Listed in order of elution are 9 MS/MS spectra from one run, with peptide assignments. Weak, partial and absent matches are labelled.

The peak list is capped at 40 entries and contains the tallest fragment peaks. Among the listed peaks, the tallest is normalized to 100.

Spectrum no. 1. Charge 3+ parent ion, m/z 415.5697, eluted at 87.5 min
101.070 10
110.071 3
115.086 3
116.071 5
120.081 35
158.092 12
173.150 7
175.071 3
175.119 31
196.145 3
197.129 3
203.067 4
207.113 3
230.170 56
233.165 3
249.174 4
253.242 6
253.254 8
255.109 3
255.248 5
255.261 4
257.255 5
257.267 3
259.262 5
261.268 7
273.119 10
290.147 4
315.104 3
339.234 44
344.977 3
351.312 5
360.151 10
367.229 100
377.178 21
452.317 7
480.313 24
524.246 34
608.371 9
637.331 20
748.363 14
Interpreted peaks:
175.12: y1
290.15: y2
377.18: y3
524.25: y4
637.33: y5
367.23: b1
480.31: b2
608.37: b3
158.09: y1-17
273.12: y2-17
360.15: y3-17
748.36: y6-17
339.23: a1
452.32: a2
175.07: int(SD-28)
203.07: int(SD)
101.07: imm. Q
110.07: imm. H
120.08: imm. F
230.17: cleaved tag
Plausible peptides:
* [TMT6plex]-HLQLFSDR (prob. 99%)
Modified residues: a TMT 6/10/11-plex tag on the N-terminus | Explained intensity: 84% | Measured neutral mass: 1243.687 Da

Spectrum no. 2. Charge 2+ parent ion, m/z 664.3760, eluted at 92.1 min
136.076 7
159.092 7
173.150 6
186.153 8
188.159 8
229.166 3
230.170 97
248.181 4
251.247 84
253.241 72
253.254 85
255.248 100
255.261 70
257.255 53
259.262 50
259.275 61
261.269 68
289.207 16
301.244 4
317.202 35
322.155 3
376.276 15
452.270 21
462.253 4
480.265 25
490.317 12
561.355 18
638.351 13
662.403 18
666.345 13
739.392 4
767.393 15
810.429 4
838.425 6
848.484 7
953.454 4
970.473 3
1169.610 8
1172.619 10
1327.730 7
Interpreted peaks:
376.28: y1
490.32: y2
561.36: y3
662.40: y4
848.48: y5
317.20: b1
480.27: b2
666.35: b3
767.39: b4
838.43: b5
462.25: b2-18
289.21: a1
452.27: a2
638.35: a3
739.39: a4
810.43: a5
136.08: imm. Y
159.09: imm. W
230.17: cleaved tag
Plausible peptides:
* [TMT6plex]-SYWTANK[TMT6plex] (prob. 95%)
Modified residues: a TMT 6/10/11-plex tag on the N-terminus and a TMT 6/10/11-plex tag on K7 | Explained intensity: 32% | Measured neutral mass: 1326.737 Da

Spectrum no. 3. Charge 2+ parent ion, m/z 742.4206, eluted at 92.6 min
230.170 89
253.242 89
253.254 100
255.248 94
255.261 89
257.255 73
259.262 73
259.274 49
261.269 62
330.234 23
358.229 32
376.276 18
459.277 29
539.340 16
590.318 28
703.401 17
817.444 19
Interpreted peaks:
376.28: y1
539.34: y2
358.23: b1
459.28: b2
590.32: b3
703.40: b4
817.44: b5
330.23: a1
230.17: cleaved tag
Plausible peptides:
* [TMT6plex]-QTMLNQYK[TMT6plex] (prob. 98%)
Modified residues: a TMT 6/10/11-plex tag on the N-terminus and a TMT 6/10/11-plex tag on K8 | Explained intensity: 30% | Measured neutral mass: 1482.827 Da

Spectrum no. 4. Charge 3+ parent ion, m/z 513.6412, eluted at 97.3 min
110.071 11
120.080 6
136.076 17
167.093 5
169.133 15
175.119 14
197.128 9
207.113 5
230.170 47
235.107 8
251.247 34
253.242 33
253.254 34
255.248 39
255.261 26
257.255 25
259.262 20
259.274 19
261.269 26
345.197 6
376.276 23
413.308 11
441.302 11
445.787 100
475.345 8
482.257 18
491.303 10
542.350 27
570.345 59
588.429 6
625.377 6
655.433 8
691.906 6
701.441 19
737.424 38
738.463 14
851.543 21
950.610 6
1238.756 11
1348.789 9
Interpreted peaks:
376.28: y1
475.35: y2
588.43: y3
345.20: b1
482.26: b2
110.07: imm. H
230.17: cleaved tag
Plausible peptides:
* [TMT6plex]-DHPVC[Carbamidomethyl]LLVK[TMT6plex] (prob. 65%)
Measured neutral mass: 1537.902 Da

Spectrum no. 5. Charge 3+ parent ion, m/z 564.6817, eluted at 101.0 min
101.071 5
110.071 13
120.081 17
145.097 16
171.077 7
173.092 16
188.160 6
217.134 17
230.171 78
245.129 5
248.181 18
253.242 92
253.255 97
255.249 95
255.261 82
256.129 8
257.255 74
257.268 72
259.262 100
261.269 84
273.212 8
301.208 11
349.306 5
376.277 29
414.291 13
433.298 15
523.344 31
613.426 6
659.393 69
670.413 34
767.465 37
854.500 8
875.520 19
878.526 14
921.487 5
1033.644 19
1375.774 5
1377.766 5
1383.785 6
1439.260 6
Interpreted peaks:
376.28: y1
433.30: y2
659.39: y4
921.49: y6
301.21: b1
414.29: b2
1033.64: b5
273.21: a1
120.08: imm. F
230.17: cleaved tag
Plausible peptides:
* [TMT6plex]-ALK[TMT6plex]FDPEGK[TMT6plex] (prob. 90%)
Modified residues: a TMT 6/10/11-plex tag on the N-terminus, a TMT 6/10/11-plex tag on K3 and a TMT 6/10/11-plex tag on K9 | Explained intensity: 21% | Measured neutral mass: 1691.023 Da

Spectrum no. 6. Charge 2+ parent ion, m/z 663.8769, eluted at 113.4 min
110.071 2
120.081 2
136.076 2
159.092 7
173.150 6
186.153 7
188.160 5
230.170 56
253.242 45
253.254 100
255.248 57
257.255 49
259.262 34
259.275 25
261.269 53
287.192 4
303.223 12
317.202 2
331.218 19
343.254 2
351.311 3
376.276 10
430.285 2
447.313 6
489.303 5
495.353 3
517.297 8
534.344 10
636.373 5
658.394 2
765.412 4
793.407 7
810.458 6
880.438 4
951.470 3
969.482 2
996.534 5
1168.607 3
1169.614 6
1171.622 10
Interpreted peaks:
376.28: y1
447.31: y2
534.34: y3
810.46: y5
996.53: y6
331.22: b1
517.30: b2
793.41: b4
880.44: b5
951.47: b6
430.29: y2-17
303.22: a1
489.30: a2
636.37: a3
765.41: a4
120.08: imm. F
159.09: imm. W
230.17: cleaved tag
Plausible peptides:
* [TMT6plex]-TWFESAK[TMT6plex] (prob. 65%)
Measured neutral mass: 1325.739 Da

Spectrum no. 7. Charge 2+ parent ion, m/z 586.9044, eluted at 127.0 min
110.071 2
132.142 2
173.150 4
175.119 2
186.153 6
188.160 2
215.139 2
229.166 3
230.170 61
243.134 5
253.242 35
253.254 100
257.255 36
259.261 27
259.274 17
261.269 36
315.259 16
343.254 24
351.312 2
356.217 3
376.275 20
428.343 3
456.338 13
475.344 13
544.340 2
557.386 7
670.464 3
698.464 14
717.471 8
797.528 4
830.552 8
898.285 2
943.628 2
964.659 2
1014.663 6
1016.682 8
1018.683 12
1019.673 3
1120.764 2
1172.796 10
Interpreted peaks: none made
Plausible peptides: none found
Measured neutral mass: 1171.794 Da

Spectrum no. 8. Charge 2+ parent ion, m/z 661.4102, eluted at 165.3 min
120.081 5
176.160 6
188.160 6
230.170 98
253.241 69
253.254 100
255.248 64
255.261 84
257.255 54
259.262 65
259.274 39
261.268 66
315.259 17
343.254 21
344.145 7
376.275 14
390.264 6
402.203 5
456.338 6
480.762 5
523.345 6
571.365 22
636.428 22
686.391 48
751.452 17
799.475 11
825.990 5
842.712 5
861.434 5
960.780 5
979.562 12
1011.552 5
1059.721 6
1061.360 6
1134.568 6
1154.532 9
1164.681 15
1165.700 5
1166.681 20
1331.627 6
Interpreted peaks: none made
Plausible peptides: no confident match
Measured neutral mass: 1320.806 Da

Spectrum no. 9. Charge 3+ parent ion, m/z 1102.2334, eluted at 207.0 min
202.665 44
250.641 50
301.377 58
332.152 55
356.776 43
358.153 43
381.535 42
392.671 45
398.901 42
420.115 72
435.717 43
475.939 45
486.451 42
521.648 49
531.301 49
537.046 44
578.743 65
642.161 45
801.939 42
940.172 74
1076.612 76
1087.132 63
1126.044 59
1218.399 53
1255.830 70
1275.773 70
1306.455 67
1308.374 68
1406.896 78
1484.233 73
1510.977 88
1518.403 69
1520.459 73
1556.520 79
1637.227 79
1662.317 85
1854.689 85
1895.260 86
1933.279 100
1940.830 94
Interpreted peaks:
801.94: y12^2
420.12: b3
Plausible peptides:
* [Acetyl]-M[Oxidation]DDLVRPDLQNYSPASNLSLNEEIRK[TMT6plex] (prob. 55%)
* [TMT6plex]-HIEVQIIGDSHGNIVHLYERDC[Carbamidomethyl]SVQR isolated at M+1 (prob. 15%)
More than one sequence is compatible with the scan.
Measured neutral mass: 3303.678 Da

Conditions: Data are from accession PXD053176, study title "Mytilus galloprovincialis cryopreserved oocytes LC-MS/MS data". The sample under study is from Mytilus galloprovincialis. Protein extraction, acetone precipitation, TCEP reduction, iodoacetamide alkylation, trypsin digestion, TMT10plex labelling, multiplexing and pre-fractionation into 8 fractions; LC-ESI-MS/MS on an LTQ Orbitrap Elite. The sample: material: oocytes; multiplexed conditions: seawater control, DMSO 1.5 M, ethylene glycol 1.5 M, each cryoprotectant with flash freezing or monitored slow freezing; fraction: 6. The enzyme used for digestion was trypsin. Spectra from LTQ Orbitrap Elite.